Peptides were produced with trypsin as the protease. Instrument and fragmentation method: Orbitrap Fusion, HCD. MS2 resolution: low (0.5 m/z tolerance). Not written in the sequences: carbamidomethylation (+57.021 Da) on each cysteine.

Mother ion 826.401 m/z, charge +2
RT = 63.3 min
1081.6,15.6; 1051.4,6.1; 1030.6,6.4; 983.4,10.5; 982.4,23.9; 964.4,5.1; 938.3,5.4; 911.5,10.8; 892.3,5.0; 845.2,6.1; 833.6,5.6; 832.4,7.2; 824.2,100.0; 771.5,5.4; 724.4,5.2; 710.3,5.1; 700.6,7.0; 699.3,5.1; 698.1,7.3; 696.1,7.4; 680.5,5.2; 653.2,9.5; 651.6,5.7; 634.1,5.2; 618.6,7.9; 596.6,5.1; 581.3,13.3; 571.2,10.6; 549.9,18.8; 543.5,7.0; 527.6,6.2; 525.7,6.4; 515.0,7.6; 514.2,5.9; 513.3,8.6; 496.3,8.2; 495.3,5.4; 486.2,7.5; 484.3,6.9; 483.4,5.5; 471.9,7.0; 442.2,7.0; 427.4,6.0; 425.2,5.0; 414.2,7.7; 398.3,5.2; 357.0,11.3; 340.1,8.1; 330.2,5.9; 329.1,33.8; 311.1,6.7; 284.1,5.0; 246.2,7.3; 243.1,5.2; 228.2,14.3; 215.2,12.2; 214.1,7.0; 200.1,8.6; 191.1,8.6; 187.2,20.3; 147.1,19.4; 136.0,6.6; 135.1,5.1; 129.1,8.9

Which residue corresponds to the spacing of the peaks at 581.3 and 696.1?
For a gap of 114.8, the match is aspartate (D), with residue mass 115.0.

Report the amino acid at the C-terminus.
R = arginine.

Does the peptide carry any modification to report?
No.

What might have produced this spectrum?
DVNLEVANTDSAFTR, 0.99

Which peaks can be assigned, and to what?
a(2) 187.2
b(2) 215.2
b(3)-18 311.1
b(3) 329.1
a(4) 414.2
b(4)-17 425.2
b(4) 442.2
b(5) 571.2
y(5) 581.3
b(6)-17 653.2
y(6) 696.1
b(7)-17 724.4
y(8) 911.5
b(9)-18 938.3
y(9)-18 964.4
y(9) 982.4
y(9) iso1 983.4
y(10) 1081.6

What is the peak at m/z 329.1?
m/z 329.1 represents b(3), namely the first 3 residues (DVN), charge 1+.